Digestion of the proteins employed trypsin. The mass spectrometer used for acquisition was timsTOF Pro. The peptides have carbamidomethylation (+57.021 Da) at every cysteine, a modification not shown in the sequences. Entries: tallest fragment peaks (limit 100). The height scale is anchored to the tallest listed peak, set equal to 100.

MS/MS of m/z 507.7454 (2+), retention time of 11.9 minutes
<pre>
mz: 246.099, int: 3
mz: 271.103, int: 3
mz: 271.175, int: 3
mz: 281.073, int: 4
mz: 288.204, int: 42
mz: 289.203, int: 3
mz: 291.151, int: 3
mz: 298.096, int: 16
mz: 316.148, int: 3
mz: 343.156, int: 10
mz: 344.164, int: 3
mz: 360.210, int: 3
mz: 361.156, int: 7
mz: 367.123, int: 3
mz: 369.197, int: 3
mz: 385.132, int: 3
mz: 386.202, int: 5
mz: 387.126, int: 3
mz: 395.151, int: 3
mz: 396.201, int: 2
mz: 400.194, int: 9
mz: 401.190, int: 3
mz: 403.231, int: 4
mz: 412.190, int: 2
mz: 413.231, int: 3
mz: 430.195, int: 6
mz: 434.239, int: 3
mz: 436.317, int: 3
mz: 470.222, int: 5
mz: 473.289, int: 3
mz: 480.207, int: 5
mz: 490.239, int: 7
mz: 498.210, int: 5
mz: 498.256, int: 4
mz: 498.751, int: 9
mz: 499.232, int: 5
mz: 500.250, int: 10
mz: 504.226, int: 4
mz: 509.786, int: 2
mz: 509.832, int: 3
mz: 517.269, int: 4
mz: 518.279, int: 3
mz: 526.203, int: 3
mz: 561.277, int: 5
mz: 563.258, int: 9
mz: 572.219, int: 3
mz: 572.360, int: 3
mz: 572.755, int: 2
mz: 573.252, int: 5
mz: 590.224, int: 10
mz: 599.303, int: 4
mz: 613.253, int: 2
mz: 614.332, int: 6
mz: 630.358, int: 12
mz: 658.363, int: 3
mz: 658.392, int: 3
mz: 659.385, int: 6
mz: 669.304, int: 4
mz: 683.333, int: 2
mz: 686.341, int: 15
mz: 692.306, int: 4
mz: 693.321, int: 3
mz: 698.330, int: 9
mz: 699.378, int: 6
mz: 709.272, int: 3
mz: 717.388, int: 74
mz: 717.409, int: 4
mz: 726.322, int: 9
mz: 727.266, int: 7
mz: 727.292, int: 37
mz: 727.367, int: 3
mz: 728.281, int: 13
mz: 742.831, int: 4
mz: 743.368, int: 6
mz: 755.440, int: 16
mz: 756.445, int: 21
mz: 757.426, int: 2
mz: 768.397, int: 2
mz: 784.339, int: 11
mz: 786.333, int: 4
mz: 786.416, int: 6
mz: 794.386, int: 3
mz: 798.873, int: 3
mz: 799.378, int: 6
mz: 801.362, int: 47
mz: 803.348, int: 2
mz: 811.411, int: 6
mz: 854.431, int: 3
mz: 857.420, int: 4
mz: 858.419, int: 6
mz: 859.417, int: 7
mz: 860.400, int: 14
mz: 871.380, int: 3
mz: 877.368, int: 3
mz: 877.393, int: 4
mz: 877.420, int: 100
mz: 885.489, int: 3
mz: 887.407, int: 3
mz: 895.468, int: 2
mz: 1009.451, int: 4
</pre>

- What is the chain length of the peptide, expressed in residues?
  8 residues in total.

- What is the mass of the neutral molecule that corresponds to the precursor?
  1013.476 Da [(m/z − 1.00728) × 2].

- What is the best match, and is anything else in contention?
  HCSLNDLR, probability 0.99

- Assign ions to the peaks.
  271.175 y_2-NH3, 288.204 y_2, 298.096 b_2, 361.156 int CSL, 367.123 b_3-H2O, 385.132 b_3, 386.202 y_3-NH3, 403.231 y_3, 430.195 int SLND, 470.222 a_4, 480.207 b_4-H2O, 498.210 b_4, 499.232 precursor-NH3²⁺, 500.250 y_4-NH3, 517.269 y_4, 630.358 y_5, 699.378 y_6-H2O, 709.272 b_6-H2O, 717.388 y_6, 727.292 b_6, 859.417 y_7-H2O, 860.400 y_7-NH3, 877.420 y_7

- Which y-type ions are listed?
  y2, y3, y4, y5, y6 and y7.